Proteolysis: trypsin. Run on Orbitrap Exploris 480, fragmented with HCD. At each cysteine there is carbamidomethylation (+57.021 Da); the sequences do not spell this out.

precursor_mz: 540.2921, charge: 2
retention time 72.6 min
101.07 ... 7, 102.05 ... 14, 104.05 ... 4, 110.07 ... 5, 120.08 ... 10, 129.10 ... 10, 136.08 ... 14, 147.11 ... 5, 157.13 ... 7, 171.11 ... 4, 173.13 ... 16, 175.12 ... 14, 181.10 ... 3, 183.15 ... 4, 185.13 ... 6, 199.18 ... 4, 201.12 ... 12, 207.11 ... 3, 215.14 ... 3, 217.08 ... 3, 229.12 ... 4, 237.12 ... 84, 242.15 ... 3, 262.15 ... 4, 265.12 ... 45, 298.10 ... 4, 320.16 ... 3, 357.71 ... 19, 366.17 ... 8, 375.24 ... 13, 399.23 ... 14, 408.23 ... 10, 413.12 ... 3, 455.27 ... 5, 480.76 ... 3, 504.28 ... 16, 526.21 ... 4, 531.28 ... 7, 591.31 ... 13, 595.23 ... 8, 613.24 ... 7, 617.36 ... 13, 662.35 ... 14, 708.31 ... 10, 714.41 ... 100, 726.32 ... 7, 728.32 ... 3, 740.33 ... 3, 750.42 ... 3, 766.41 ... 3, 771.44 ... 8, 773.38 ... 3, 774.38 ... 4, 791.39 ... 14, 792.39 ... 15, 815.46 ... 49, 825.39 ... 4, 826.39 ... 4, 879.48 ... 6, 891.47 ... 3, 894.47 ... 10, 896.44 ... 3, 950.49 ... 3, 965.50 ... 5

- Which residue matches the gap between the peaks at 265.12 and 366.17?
  The observed gap, 101.05, agrees with the residue mass of threonine (T), 101.05.

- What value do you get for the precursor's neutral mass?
  Taking the proton mass 1.00728 off the m/z and then multiplying by 2 gives 1078.570 Da.

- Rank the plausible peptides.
  TYTPLESLR
Certainty: 99%
Other possibilities: none in contention

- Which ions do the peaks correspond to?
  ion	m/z
E immonium	102.05
Y immonium	136.08
int(SL-CO)	173.13
y1	175.12
int(SL)	201.12
int(ES)	217.08
a2	237.12
b2	265.12
y6++	357.71
b3	366.17
y3	375.24
y7-H2O++	399.23
y7++	408.23
y8-H2O++	480.76
y4	504.28
precursor-H2O++	531.28
y5	617.36
y6	714.41
y7	815.46
Probably co-isolated: CHDLSIVEASELSR (3+, m/z 539.26): y2 262.15, b2 298.10, b3 413.12, b4 526.21, y5 591.31, b5 613.24, y6 662.35, b6 726.32, y7 791.39, b7 825.39